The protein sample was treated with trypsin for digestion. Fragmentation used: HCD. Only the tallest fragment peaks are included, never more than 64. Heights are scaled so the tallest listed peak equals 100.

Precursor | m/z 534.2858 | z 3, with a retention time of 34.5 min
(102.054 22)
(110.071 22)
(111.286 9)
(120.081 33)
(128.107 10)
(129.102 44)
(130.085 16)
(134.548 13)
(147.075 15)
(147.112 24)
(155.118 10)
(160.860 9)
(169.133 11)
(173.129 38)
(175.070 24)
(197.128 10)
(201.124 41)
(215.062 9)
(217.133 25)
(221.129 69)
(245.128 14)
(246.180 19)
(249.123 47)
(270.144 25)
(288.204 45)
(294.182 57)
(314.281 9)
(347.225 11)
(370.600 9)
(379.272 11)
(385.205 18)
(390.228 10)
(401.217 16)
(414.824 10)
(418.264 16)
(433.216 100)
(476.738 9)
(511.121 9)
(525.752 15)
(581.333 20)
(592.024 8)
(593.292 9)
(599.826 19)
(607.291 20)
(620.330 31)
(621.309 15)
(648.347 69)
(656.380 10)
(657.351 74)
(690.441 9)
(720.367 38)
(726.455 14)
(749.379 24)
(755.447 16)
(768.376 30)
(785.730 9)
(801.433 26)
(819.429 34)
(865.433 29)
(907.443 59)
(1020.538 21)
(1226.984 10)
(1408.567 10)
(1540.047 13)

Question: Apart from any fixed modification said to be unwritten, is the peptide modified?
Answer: Modifications to report: none.

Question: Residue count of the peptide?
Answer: It has 16 residues.

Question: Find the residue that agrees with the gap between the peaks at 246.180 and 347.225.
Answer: The gap is 101.045, which matches threonine (T), residue mass 101.048.

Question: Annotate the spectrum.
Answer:
| m/z | ion |
|---|---|
| 102.05 | immonium E |
| 129.10 | y1-H2O |
| 130.09 | y1-NH3 |
| 147.08 | a2 |
| 147.11 | y1 |
| 175.07 | b2 |
| 201.12 | y4-NH3 2+ |
| 246.18 | y2 |
| 270.14 | b3-H2O |
| 294.18 | internal-PPV |
| 347.23 | y3 |
| 385.21 | b4 |
| 418.26 | y4 |
| 581.33 | b6 |
| 599.83 | y12-H2O 2+ |
| 620.33 | y6 |
| 648.35 | y13-H2O 2+ |
| 657.35 | y13 2+ |
| 749.38 | y7 |
| 907.44 | y9 |
| 1020.54 | y10 |

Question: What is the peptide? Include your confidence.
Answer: SSLPPVLGTESDATVK - 99%

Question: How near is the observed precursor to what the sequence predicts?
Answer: Calculated m/z 534.2858 implies an error of 0.0 ppm.

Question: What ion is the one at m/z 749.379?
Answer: The peak at m/z 749.379 is y7: the last 7 residues (ESDATVK), charge 1+.

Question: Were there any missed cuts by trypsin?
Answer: The peptide contains none.